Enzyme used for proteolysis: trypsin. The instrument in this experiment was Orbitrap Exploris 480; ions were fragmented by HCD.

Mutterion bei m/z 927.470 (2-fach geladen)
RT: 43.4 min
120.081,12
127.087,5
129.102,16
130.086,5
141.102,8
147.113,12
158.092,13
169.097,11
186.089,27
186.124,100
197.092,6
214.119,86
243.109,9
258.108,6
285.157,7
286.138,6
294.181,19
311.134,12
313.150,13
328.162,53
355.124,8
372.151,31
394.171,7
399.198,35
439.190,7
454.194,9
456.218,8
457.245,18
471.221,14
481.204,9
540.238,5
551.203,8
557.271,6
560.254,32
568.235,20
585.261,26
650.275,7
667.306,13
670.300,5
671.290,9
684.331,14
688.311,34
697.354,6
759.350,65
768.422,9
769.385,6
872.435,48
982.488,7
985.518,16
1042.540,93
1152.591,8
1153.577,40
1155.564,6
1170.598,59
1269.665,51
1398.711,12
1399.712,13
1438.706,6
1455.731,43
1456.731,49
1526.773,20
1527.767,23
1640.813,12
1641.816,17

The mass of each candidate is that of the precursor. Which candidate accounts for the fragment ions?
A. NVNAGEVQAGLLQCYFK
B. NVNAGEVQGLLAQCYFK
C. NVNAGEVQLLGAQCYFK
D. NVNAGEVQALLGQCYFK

B, sequence NVNAGEVQGLLAQCYFK.

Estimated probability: 0.99
Labelled peaks:
y1: 147.113
y2: 294.181
y3: 457.245
y4: 560.254
y5: 688.311
y6: 759.350
y7: 872.435
y8: 985.518
y9: 1042.540
y10: 1170.598
y11: 1269.665
y12: 1398.711
y13: 1455.731
y14: 1526.773
y15: 1640.813
b2: 214.119
b3: 328.162
b4: 399.198
b5: 456.218
b6: 585.261
b7: 684.331
b10: 982.488
y1-H2O: 129.102
y1-NH3: 130.086
y5-NH3: 671.290
y10-NH3: 1153.577
y13-NH3: 1438.706
b2-NH3: 197.092
b3-NH3: 311.134
b5-NH3: 439.190
b6-NH3: 568.235
b7-NH3: 667.306
a2: 186.124
a6: 557.271
int NA-CO: 158.092
int NA: 186.089
int NAG: 243.109
int AGE: 258.108
int VNA: 285.157
int GEV: 286.138
int NAGE: 372.151
Imm-F: 120.081
y12 13C: 1399.712
y13 13C: 1456.731
y14 13C: 1527.767
y15 13C: 1641.816